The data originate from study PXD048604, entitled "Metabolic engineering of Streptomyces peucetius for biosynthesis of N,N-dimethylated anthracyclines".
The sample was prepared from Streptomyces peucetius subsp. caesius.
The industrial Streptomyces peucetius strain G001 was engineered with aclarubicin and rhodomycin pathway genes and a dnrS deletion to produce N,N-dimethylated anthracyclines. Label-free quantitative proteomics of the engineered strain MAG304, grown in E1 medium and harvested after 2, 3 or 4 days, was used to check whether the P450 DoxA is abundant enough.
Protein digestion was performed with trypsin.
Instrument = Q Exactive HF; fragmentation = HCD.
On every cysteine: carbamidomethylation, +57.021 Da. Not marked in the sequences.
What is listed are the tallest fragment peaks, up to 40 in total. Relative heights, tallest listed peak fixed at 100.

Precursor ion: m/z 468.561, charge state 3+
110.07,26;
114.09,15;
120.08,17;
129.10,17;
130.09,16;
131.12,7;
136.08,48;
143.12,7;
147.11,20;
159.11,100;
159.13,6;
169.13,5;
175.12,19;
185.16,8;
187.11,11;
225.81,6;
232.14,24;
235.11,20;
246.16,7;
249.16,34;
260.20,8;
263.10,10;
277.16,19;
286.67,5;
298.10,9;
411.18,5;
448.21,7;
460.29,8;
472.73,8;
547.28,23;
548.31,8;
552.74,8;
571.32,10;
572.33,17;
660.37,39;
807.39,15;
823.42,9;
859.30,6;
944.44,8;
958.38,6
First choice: SVICHSMDDVIK (prob. 0.99)
Molecular formula: C58H98N16O20S2
Explained intensity: 38%
Measured neutral mass: 1402.661 Da
Order not shown by the fragments: S1-V2, S6-V10
Fragment ions:
a2 159.11
H immonium 110.07
y1 147.11
y1-H2O 129.10
y1-NH3 130.09
y7 807.39
b2 187.11
y8 944.44
y8^2 472.73
y2 260.20
y9^2 552.74
int(ICH) 411.18